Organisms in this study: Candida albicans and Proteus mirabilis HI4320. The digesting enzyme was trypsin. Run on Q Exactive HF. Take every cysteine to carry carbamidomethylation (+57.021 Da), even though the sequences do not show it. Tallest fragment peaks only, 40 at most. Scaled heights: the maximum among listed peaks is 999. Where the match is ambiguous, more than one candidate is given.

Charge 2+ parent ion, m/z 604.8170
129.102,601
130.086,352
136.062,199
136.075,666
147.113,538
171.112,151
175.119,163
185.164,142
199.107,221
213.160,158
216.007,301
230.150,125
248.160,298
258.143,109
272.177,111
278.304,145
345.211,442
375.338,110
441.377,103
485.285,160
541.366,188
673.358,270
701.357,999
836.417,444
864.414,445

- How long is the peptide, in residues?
  Residue count: 10.

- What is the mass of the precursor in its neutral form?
  1207.619 Da; that is (m/z − 1.00728) times 2.

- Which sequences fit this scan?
  1. RTVQSEYPTK (99%)

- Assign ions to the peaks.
  129.102 [y1-H2O], 130.086 [y1-NH3], 136.075 [imm Y], 147.113 [y1], 171.112 [internal PT-CO], 199.107 [internal PT], 230.150 [y2-H2O], 248.160 [y2], 345.211 [y3], 485.285 [b4], 673.358 [a6], 701.357 [b6], 864.414 [b7]

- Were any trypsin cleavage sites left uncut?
  Yes: after R1 (1 in all).

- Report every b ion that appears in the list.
  b4, b6 and b7.

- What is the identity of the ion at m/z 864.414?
  The ion observed at m/z 864.414 is b7. It represents the first 7 residues (RTVQSEY), charge 1+.